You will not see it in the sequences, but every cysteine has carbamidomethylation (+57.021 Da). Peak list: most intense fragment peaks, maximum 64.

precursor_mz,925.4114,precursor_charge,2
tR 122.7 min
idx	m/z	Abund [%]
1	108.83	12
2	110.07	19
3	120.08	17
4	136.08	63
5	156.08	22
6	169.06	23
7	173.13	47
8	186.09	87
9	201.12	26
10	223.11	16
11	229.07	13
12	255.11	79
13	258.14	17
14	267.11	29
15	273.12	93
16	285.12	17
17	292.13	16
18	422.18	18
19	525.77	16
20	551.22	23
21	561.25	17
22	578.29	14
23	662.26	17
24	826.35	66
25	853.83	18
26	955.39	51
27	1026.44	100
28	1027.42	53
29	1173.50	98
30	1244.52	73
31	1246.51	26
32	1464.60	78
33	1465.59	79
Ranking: {"GQSLGYAFAEFQEHEH": 0.99}
Formula: C83H112N22O27
Mass error: +0.8 ppm
Cleavages seen: 12 of 15
Organism: Homo sapiens
Measured neutral mass: 1848.808 Da
Order taken from the database: G1-Q2, G5-Y6, F11-Q12
Ions assigned:
156.08 → y(1)
285.12 → y(2)
422.18 → y(3)
551.22 → y(4)
826.35 → y(6)
955.39 → y(7)
1026.44 → y(8)
1173.50 → y(9)
1244.52 → y(10)
1464.60 → y(12)
186.09 → b(2)
273.12 → b(3)
267.11 → y(2)-H2O
662.26 → y(5)-NH3
169.06 → b(2)-NH3
255.11 → b(3)-H2O
173.13 → int(SL-CO)
201.12 → int(SL)
258.14 → int(SLG)
292.13 → int(GYA)
110.07 → imm(H)
120.08 → imm(F)
136.08 → imm(Y)
1465.59 → y(12)+i

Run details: Biological source: Homo sapiens. Sample conditions: method: Q Exactive, LC-MS/MS. Which fragmentation method? HCD.